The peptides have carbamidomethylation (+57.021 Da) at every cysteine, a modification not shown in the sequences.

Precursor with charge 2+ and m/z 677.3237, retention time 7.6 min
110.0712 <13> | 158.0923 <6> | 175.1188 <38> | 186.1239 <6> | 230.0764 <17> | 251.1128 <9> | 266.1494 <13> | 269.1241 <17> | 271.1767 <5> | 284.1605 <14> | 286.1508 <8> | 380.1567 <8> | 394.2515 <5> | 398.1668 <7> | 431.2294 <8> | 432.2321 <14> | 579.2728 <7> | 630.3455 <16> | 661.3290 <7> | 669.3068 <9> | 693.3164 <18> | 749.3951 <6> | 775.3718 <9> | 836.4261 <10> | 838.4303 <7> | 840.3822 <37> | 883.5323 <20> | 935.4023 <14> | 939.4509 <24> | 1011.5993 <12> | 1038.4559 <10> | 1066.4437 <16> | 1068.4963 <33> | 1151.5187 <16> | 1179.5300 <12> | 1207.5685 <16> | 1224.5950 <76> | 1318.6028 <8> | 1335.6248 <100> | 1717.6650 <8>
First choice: EREVFNCMLR (confidence 99%)
Chemical formula: C56H92N18O17S2; Calculated monoisotopic mass: 1352.6329 Da; Mass error: -0.1 ppm; Intensity explained: 51%; Bonds covered: 9 of 9; Observed mass: 1352.633 Da; Residues whose order the peaks leave open: none
Fragment annotation: [(158.09, "y1-NH3"), (175.12, "y1"), (269.12, "b2-NH3"), (271.18, "y2-NH3"), (286.15, "b2"), (398.17, "b3-NH3"), (579.27, "y4"), (661.33, "b5"), (693.32, "y5"), (775.37, "b6"), (840.38, "y6"), (935.40, "b7"), (939.45, "y7"), (1066.44, "b8"), (1068.50, "y8"), (1179.53, "b9"), (1207.57, "y9-NH3"), (1224.60, "y9")]

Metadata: The sample: material: cells. The peptides result from digestion with trypsin. Measurements were performed with Orbitrap Fusion Lumos as the instrument.